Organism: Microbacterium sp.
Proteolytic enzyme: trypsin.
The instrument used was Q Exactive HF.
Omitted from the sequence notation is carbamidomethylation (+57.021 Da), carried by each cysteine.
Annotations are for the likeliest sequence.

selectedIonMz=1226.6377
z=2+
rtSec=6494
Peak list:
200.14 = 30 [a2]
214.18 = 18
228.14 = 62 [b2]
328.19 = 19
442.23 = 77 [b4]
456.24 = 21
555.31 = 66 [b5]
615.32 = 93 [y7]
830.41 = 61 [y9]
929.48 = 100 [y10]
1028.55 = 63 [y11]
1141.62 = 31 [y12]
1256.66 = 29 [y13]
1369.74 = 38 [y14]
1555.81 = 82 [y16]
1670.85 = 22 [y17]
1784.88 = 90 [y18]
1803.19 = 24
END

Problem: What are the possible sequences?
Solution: NIVDLINDGEIDIVVNTPSGGAAR (very high, 99%)

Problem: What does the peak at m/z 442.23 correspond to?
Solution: That peak, m/z 442.23, is b4: the first 4 residues (NIVD), charge 1+.

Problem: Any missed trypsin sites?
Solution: Missed cleavages: none.

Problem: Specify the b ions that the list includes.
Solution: b2, b4 and b5.